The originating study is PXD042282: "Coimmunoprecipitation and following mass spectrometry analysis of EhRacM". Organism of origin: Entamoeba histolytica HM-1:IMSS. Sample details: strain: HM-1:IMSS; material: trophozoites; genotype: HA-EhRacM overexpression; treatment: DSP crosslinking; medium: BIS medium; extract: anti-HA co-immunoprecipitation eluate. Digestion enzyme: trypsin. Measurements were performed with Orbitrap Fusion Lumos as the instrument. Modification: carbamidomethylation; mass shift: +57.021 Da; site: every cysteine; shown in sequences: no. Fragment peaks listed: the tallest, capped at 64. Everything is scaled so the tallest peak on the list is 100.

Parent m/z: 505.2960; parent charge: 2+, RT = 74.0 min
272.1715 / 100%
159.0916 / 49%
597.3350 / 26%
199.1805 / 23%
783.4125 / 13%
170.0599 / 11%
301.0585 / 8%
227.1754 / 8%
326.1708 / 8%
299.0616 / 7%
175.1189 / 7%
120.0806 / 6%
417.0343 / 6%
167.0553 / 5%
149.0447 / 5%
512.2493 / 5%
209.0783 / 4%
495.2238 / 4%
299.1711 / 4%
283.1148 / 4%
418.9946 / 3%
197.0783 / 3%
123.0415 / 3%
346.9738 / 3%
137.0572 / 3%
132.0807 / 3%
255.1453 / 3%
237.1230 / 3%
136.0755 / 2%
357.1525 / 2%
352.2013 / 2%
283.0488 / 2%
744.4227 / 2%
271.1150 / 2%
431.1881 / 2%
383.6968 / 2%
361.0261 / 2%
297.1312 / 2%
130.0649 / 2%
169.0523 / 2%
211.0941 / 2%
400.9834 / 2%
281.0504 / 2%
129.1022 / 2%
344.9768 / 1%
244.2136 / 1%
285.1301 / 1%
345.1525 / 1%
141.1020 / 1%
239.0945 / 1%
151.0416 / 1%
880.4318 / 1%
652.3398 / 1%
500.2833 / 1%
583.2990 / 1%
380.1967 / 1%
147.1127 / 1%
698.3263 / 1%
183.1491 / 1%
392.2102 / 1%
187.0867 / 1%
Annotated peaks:
272.1715: y2
159.0916: imm(W)
597.3350: y5
199.1805: a2
783.4125: y6
227.1754: b2
326.1708: internal PLD
175.1189: y1
512.2493: internal WPLD
299.1711: y5++
255.1453: y2-NH3
383.6968: y6-NH3++
500.2833: y4
392.2102: y6++
Proposed peptide: LIWPLDPR
Confidence: near certain
Chemical formula: C49H76N12O11 | Error: +1.8 ppm | Share of listed intensity explained: 66% | Backbone bonds with an ion: 5 of 7 | Source protein: Actin, putative (EHI_048630, C4M2X6) | Organism: Entamoeba histolytica | Stretches of unproven order: L5-D6